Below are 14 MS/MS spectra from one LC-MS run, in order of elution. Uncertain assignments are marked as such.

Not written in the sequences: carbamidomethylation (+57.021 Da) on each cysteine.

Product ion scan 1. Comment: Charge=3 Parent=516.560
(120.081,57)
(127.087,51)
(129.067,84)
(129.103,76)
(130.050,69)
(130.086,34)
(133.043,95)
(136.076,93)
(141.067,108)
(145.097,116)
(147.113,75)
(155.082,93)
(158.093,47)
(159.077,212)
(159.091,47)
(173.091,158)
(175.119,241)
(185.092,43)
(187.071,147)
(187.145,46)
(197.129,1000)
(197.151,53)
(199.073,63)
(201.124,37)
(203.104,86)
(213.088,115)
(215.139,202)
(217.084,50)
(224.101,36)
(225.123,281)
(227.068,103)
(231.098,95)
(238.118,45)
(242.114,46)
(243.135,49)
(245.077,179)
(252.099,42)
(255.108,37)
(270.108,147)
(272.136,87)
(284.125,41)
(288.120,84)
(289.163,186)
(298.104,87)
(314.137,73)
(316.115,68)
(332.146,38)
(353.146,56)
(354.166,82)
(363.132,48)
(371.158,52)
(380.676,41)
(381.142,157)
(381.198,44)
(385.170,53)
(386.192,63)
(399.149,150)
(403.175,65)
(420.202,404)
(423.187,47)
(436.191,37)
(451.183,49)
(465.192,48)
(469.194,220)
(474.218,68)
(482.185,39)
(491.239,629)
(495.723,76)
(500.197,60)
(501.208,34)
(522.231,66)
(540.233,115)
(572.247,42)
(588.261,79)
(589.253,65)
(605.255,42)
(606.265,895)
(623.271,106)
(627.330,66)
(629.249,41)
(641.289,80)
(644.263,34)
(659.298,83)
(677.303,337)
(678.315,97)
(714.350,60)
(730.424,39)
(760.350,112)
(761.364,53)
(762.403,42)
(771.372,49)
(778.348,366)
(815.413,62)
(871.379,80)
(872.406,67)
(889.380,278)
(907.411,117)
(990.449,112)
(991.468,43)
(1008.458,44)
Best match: ELED[-18.0106]ATETADAMNR - about even; or ELEDAT[-18.0106]ETADAMNR - less likely; or ELE[-18.0106]DATETADAMNR - less likely
Neutral mass: 1546.658 Da
Peaks accounted for (top candidate): y1 at 175.119; y2 at 289.163; y3 at 420.202; y4 at 491.239; y5 at 606.265; y6 at 677.303; y7 at 778.348; y8 at 907.411; y9 at 1008.458; b2 at 243.135; b4 at 469.194; b5 at 540.233; b6 at 641.289; b8 at 871.379; y1-NH3 at 158.093; y2-NH3 at 272.136; y3-NH3 at 403.175; y4-NH3 at 474.218; y5-H2O at 588.261; y6-H2O at 659.298; y7-H2O at 760.350; y7-H2O(2+) at 380.676; y8-H2O at 889.380; y9-H2O at 990.449; y9-H2O(2+) at 495.723; y12-H2O(2+) at 644.263; b2-H2O at 225.123; b3-H2O at 354.166; b4-H2O at 451.183; b6-H2O at 623.271; a2 at 215.139; int AT-CO at 145.097; int AT-H2O at 155.082; int AD-CO at 159.077; int AT at 173.091; int AD at 187.071; int ED[-18.0106]-CO at 199.073; int TE-CO at 203.104; int TE-H2O at 213.088; int ED[-18.0106] at 227.068; int TE at 231.098; int D[-18.0106]AT-H2O at 252.099; int D[-18.0106]AT at 270.108; int TAD at 288.120; int ED[-18.0106]A at 298.104; int TET-H2O at 314.137; int TET at 332.146; int ED[-18.0106]AT at 399.149

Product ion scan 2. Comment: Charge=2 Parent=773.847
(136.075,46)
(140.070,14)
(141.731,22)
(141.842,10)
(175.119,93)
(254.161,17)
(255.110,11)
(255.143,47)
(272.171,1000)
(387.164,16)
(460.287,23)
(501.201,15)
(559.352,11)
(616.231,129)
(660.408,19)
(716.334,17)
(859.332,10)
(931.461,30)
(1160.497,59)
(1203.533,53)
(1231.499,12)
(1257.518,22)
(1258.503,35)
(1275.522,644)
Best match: DRDNDGWLTSDPR - almost certain
Calculated monoisotopic mass: 1545.6808 Da
Intensity explained: 91%
Protein's organism: Homo sapiens
Neutral mass: 1545.679 Da
Cleavage: one end was not made by the enzyme
Peaks accounted for: y1 at 175.119; y2 at 272.171; y8 at 931.461; y12(2+) at 716.334; b3 at 387.164; b4 at 501.201; b5 at 616.231; b7 at 859.332; b10 at 1160.497; b11 at 1275.522; y2-H2O at 254.161; y2-NH3 at 255.143; b2-NH3 at 255.110; b11-H2O at 1257.518; b11-NH3 at 1258.503

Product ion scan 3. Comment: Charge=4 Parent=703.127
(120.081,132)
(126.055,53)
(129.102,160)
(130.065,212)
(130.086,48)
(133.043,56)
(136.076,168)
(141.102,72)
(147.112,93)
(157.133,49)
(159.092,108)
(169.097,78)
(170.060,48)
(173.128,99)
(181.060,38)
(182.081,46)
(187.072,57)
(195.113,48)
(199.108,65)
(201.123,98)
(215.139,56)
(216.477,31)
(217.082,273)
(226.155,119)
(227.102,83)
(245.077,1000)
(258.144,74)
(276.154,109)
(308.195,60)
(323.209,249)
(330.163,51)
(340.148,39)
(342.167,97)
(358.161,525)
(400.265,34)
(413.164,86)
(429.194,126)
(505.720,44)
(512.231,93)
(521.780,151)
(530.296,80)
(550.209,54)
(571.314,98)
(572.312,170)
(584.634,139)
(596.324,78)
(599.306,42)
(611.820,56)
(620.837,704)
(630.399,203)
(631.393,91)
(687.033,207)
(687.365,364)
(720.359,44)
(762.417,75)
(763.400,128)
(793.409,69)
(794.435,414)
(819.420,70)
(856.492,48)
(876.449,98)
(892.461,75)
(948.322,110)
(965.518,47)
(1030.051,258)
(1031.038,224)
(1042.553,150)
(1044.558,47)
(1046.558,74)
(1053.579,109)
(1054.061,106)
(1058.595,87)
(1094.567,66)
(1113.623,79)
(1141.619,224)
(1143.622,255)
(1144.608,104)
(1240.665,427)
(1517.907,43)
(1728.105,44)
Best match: DELAPPKPPLPEGEVPPPRPPPPEEK - almost certain
Calculated monoisotopic mass: 2808.4698 Da
Intensity explained: 67%
Protein's organism: Homo sapiens
Neutral mass: 2808.479 Da
Cleavage: one end was not made by the enzyme
Peaks accounted for: y1 at 147.112; y2 at 276.154; y5 at 599.306; y7 at 793.409; y9 at 1046.558; y10 at 1143.622; y10(2+) at 572.312; y11 at 1240.665; y11(2+) at 620.837; y14(2+) at 763.400; y16(2+) at 876.449; y16(3+) at 584.634; y19(2+) at 1030.051; y19(3+) at 687.033; y22(3+) at 794.435; b2 at 245.077; b3 at 358.161; b4 at 429.194; b10 at 1058.595; y1-H2O at 129.102; y1-NH3 at 130.086; y2-H2O at 258.144; y15-NH3(2+) at 819.420; b3-H2O at 340.148; a2 at 217.082; a3 at 330.163; int AP-CO at 141.102; int AP at 169.097; int EG at 187.072; int PP at 195.113; int PE-CO at 199.108; int PK at 226.155; int PE at 227.102; int PPL at 308.195; int PPK at 323.209; int PEGE at 413.164; int PEGEV at 512.231; int PPKPPL at 630.399; y19(3+) M+1 at 687.365

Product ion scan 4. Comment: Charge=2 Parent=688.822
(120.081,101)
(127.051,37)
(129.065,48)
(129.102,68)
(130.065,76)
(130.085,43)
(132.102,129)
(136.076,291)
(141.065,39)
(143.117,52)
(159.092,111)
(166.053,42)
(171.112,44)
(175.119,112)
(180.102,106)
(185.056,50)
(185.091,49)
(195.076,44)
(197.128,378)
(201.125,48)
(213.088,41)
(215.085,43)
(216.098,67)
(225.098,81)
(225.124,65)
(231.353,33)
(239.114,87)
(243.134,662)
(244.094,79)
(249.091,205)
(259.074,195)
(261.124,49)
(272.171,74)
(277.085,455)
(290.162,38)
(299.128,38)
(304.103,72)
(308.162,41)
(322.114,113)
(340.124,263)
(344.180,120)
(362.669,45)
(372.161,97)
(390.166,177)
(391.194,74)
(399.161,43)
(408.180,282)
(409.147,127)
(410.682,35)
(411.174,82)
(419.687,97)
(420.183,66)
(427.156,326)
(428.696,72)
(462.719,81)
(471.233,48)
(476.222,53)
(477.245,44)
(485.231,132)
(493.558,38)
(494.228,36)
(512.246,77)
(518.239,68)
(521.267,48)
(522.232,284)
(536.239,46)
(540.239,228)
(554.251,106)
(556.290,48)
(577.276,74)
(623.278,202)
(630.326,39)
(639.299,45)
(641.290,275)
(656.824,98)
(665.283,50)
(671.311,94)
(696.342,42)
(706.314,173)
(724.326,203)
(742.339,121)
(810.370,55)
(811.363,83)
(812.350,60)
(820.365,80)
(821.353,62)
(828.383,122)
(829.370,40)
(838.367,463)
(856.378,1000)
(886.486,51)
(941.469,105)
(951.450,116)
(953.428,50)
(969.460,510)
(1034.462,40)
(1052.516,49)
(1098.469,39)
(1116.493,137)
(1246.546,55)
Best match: DSHSLTTNIM[+15.9949]EI - almost certain
Calculated monoisotopic mass: 1375.6289 Da
Intensity explained: 66%
Protein's organism: Homo sapiens
Neutral mass: 1375.629 Da
Cleavage: one end was not made by the enzyme
Peaks accounted for: y1 at 132.102; y3 at 408.180; y4 at 521.267; b3 at 340.124; b4 at 427.156; b5 at 540.239; b6 at 641.290; b7 at 742.339; b8 at 856.378; b8(2+) at 428.696; b9 at 969.460; b9(2+) at 485.231; b10 at 1116.493; b11(2+) at 623.278; y2-H2O at 243.134; y3-CH4SO at 344.180; y3-H2O at 390.166; y7-NH3 at 820.365; y8-CH4SO at 886.486; b2-H2O at 185.056; b3-H2O at 322.114; b4-H2O at 409.147; b5-H2O at 522.232; b7-H2O at 724.326; b7-H2O(2+) at 362.669; b8-H2O at 838.367; b8-H2O(2+) at 419.687; b8-NH3(2+) at 420.183; b9-H2O at 951.450; b9-H2O(2+) at 476.222; b10-H2O at 1098.469; a4 at 399.161; a5 at 512.246; a8 at 828.383; a9 at 941.469; precursor-CH4SO(2+) at 656.824; int SL at 201.125; int TN at 216.098; int SH at 225.098; int M[+15.9949]E-CO at 249.091; int M[+15.9949]E-H2O at 259.074; int M[+15.9949]E at 277.085

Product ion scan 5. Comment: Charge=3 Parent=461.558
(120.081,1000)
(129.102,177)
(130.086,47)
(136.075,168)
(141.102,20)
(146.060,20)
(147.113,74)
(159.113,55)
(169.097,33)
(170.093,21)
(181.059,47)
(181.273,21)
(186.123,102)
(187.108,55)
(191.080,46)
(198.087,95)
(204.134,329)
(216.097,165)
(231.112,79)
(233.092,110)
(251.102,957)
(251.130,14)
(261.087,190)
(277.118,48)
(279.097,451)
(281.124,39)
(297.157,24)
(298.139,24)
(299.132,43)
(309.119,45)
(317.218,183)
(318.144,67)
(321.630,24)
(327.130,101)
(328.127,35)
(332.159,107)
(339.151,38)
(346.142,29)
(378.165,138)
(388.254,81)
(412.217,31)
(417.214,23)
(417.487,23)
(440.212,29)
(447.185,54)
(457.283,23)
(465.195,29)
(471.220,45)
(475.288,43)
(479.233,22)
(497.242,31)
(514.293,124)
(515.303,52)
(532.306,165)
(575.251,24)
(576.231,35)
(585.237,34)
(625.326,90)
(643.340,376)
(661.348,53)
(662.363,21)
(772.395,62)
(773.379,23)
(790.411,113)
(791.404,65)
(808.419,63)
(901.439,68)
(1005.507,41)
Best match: DYVSQFE[-18.0106]GSALGK - highly likely
Calculated monoisotopic mass: 1381.6514 Da
Intensity explained: 79%
Protein's organism: Homo sapiens
Neutral mass: 1381.652 Da
Peaks accounted for: y1 at 147.113; y2 at 204.134; y3 at 317.218; y3(2+) at 159.113; y4 at 388.254; y5 at 475.288; y6 at 532.306; y7 at 643.340; y8 at 790.411; y10 at 1005.507; b2 at 279.097; b3 at 378.165; b4 at 465.195; y1-H2O at 129.102; y1-NH3 at 130.086; y2-H2O at 186.123; y2-NH3 at 187.108; y6-H2O at 514.293; y7-H2O at 625.326; y8-H2O at 772.395; y8-NH3 at 773.379; y9-NH3 at 901.439; b2-H2O at 261.087; b4-H2O at 447.185; b5-H2O at 575.251; b5-NH3 at 576.231; a2 at 251.102; int SQ-H2O at 198.087; int SQ at 216.097; int E[-18.0106]GSA at 327.130; F immonium at 120.081; Y immonium at 136.075

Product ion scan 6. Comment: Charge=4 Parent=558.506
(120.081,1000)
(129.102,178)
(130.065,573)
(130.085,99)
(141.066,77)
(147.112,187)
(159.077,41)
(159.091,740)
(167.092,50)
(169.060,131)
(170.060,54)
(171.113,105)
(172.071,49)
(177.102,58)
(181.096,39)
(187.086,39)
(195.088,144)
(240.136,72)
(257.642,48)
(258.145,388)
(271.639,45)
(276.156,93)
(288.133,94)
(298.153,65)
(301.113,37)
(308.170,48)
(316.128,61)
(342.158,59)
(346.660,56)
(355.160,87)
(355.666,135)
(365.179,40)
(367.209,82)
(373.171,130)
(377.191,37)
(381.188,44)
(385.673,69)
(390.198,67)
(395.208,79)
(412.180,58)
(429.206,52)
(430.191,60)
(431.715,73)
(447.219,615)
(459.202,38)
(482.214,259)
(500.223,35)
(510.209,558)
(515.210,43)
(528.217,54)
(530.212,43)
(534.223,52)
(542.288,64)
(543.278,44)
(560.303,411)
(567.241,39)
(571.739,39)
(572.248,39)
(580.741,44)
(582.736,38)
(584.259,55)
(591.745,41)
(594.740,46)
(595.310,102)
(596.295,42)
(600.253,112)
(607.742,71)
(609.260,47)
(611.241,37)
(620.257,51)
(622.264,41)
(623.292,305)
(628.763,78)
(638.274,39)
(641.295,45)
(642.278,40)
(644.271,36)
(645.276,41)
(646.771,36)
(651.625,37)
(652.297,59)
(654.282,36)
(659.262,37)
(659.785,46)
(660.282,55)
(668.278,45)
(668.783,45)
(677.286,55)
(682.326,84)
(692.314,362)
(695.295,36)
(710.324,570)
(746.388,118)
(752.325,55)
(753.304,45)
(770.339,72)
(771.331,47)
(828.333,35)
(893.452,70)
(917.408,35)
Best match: no confident match
Neutral mass: 2229.995 Da

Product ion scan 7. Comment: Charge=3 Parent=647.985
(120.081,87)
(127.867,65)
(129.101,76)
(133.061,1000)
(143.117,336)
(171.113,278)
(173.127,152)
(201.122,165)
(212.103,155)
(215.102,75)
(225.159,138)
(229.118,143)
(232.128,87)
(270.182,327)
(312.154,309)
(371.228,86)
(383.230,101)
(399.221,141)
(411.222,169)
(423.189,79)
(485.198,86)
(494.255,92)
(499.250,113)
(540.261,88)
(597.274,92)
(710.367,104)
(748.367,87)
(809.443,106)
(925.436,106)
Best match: GLVEPVDVVDNADGTQTVN - highly likely
Calculated monoisotopic mass: 1940.9327 Da
Intensity explained: 72%
Protein's organism: Homo sapiens
Neutral mass: 1940.933 Da
Cleavage: one end was not made by the enzyme
Peaks accounted for: y1 at 133.061; y2 at 232.128; b2 at 171.113; b3 at 270.182; b4 at 399.221; b7 at 710.367; b8 at 809.443; y2-NH3 at 215.102; a2 at 143.117; a4 at 371.228; int TV-CO at 173.127; int TV at 201.122; int VE at 229.118; int PVD at 312.154; int PVDV at 411.222

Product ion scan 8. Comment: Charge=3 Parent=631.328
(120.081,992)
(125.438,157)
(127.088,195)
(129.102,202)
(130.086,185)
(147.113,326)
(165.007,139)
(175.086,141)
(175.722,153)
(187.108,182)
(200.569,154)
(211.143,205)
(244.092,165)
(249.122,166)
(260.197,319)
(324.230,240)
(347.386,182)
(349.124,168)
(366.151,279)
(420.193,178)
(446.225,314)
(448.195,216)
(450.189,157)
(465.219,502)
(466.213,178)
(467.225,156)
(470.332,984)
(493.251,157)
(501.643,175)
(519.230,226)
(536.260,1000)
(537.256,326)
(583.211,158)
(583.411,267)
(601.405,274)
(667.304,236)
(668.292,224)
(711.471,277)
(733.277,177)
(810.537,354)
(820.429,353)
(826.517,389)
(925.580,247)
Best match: [+43.0058]-HGAGVAMDGQDVQLPLLK - highly likely
Calculated monoisotopic mass: 1890.9622 Da
Intensity explained: 48%
Protein's organism: Homo sapiens
Neutral mass: 1890.962 Da
Peaks accounted for: y1 at 147.113; y2 at 260.197; y4 at 470.332; y5 at 583.411; y6 at 711.471; y7 at 810.537; y8 at 925.580; b4 at 366.151; b5 at 465.219; b6 at 536.260; b7 at 667.304; y1-H2O at 129.102; y1-NH3 at 130.086; int LP at 211.143; int QD at 244.092; int LPL at 324.230

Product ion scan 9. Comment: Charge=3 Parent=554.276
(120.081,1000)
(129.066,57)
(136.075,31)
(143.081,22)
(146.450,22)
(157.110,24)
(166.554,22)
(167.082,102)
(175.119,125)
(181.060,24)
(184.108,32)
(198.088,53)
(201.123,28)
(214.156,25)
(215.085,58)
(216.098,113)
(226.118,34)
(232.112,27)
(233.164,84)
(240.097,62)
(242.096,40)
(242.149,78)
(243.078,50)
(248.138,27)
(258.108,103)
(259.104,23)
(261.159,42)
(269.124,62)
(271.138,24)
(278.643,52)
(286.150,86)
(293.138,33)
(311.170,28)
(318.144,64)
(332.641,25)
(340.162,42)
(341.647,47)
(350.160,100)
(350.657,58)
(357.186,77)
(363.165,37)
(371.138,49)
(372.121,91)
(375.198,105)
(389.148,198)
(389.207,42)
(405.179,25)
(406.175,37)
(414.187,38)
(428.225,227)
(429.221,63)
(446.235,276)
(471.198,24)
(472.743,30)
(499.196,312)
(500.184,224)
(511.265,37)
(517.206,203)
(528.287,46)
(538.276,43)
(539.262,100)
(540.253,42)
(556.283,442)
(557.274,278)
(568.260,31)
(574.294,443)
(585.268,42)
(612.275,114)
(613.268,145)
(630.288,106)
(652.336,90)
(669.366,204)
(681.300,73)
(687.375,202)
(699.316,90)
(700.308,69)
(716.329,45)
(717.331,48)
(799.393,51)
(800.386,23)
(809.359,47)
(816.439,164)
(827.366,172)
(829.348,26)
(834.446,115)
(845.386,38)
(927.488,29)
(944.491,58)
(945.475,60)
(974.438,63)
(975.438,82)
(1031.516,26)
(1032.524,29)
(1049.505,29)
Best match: unassigned
Neutral mass: 1659.806 Da

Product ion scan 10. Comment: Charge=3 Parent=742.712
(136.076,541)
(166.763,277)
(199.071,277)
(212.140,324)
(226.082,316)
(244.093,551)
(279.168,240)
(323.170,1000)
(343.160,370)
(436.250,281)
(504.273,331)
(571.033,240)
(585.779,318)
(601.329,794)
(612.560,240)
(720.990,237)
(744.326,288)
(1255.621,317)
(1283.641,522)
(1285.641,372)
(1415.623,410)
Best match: ENVPENSRPATGYPLPPQIF - highly likely
Calculated monoisotopic mass: 2225.1117 Da
Intensity explained: 65%
Protein's organism: Homo sapiens
Neutral mass: 2225.114 Da
Cleavage: one end was not made by the enzyme
Peaks accounted for: y2 at 279.168; y4 at 504.273; y5 at 601.329; b2 at 244.093; b3 at 343.160; b13 at 1415.623; y12-NH3 at 1283.641; b2-H2O at 226.082; int PPQ at 323.170; int LPPQ at 436.250; Y immonium at 136.076

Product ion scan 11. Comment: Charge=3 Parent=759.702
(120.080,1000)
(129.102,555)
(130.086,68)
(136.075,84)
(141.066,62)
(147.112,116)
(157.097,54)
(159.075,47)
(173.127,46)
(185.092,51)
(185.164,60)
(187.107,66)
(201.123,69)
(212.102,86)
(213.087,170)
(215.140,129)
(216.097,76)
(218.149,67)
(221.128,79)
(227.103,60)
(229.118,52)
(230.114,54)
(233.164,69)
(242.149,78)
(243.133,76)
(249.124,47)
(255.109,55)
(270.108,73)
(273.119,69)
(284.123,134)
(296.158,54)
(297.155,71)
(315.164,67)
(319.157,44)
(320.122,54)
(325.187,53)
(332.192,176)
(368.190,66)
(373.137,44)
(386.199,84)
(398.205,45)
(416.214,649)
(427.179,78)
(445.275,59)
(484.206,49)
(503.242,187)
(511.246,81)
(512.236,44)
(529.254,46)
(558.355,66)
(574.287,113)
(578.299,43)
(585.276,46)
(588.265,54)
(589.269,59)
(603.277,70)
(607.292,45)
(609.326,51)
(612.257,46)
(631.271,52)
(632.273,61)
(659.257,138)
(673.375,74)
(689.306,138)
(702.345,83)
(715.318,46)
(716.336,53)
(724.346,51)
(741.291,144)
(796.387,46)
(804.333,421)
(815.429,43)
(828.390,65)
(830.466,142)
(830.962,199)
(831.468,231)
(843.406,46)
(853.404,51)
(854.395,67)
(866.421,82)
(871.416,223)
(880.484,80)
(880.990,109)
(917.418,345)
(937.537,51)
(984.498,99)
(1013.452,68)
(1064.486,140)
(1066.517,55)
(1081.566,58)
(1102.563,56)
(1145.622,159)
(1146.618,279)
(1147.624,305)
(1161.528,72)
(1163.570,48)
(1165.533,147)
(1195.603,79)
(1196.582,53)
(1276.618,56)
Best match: [+43.0058]-DKDQEVLLQTFLDDASPGDK - more likely than not
Neutral mass: 2276.084 Da
Peaks accounted for: y1 at 147.112; y3 at 319.157; y4 at 416.214; y5 at 503.242; y6 at 574.287; y7 at 689.306; y8 at 804.333; y9 at 917.418; y10 at 1064.486; y11 at 1165.533; b5 at 659.257; b7 at 871.416; b8 at 984.498; y1-H2O at 129.102; y1-NH3 at 130.086; y4-H2O at 398.205; b2-NH3 at 270.108; b6-NH3 at 741.291; b7-H2O at 853.404; b7-NH3 at 854.395; b10-H2O at 1195.603; b10-NH3 at 1196.582; b14-H2O(2+) at 843.406; int AS-H2O at 141.066; int SP-CO at 157.097; int AS at 159.075; int SP at 185.092; int EV-CO at 201.123; int QT-H2O at 212.102; int TF-CO at 221.128; int EV at 229.118; int QT at 230.114; int LQ at 242.149; int TF at 249.124; int DQE at 373.137; F immonium at 120.080

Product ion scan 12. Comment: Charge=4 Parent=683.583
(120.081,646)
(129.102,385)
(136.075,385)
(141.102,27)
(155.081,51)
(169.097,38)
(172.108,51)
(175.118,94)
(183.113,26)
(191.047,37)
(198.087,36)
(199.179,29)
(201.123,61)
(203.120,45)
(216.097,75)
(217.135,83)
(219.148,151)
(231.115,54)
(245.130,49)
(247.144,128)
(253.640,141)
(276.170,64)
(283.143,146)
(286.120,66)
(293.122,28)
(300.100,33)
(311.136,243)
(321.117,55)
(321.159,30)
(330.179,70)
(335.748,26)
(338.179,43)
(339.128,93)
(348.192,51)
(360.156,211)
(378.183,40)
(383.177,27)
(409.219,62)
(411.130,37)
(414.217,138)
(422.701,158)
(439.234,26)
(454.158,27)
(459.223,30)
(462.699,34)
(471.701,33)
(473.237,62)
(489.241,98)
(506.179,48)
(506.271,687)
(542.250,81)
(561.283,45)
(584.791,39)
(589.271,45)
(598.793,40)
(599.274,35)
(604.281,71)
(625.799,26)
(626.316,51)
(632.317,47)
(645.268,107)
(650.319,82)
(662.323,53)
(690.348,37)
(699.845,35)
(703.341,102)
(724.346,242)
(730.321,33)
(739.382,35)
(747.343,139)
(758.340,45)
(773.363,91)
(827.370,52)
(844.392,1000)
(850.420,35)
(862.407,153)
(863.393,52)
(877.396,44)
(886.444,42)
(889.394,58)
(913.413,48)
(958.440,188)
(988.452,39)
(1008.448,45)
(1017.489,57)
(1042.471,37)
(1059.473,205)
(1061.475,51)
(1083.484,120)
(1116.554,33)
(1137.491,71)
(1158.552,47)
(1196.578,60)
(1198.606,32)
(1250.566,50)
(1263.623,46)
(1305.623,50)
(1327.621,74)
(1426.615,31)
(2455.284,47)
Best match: no reliable match
Neutral mass: 2730.303 Da

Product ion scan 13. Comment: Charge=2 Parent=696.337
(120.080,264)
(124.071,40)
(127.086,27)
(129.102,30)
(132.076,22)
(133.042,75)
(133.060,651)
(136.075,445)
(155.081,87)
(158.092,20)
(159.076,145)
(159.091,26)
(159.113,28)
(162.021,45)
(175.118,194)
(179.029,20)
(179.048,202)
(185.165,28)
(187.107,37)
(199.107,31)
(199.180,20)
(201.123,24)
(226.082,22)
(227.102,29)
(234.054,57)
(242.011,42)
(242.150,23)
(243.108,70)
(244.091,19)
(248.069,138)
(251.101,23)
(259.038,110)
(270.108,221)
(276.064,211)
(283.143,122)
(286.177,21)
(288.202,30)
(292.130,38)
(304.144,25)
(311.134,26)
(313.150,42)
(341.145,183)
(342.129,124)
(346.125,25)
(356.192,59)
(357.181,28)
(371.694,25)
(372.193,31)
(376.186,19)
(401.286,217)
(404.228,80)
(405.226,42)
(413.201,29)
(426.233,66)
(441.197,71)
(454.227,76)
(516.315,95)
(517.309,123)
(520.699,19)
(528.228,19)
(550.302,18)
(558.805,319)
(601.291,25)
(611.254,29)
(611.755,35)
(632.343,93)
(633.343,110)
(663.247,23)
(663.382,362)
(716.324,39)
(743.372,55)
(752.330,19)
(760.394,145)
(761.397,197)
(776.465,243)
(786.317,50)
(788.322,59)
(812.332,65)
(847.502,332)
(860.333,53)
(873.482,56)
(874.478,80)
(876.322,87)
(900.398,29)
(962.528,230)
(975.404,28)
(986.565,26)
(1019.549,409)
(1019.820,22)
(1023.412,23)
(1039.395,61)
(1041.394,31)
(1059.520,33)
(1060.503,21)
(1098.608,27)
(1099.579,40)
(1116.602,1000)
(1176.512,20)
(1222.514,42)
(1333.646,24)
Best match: DCPGDALFDLLR - almost certain
Calculated monoisotopic mass: 1390.6551 Da
Intensity explained: 50%
Protein's organism: Homo sapiens
Neutral mass: 1390.659 Da
Cleavage: one end was not made by the enzyme
Peaks accounted for: y1 at 175.118; y2 at 288.202; y3 at 401.286; y4 at 516.315; y5 at 663.382; y6 at 776.465; y7 at 847.502; y8 at 962.528; y9 at 1019.549; y10 at 1116.602; y10(2+) at 558.805; b2 at 276.064; y1-NH3 at 158.092; y10-NH3 at 1099.579; a2 at 248.069; int PG-CO at 127.086; int PG at 155.081; int GDA at 244.091; int PGD at 270.108; int PGDA at 341.145; int LFD at 376.186; int PGDAL at 454.227; F immonium at 120.080; C(cam) immonium at 133.042

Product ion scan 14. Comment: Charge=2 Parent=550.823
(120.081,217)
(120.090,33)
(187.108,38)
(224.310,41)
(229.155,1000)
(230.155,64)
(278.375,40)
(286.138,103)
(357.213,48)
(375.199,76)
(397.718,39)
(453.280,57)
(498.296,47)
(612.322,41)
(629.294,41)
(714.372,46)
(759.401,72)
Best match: LGDVLNFLPL - more likely than not
Neutral mass: 1099.631 Da
Peaks accounted for: y2 at 229.155; b3 at 286.138; b5 at 498.296; b7 at 759.401; int LNF at 375.199; F immonium at 120.081

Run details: Source organism: Homo sapiens. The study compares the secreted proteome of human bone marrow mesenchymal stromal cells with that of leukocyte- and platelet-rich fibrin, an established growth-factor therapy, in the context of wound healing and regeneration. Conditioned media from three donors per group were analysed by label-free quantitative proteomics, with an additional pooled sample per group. Conditioned media (48 h supplement-free culture or L-PRF), 3 kDa ultrafiltration, BCA assay, 10 µg protein trypsin digested; 0.5 µg peptides on Ultimate 3000 nano-LC with Orbitrap Exploris 480, label-free quantitation. Sample details: material: L-PRF conditioned medium; extract: conditioned medium, 3 kDa ultrafiltration. The protease here was trypsin. Which fragmentation method? HCD.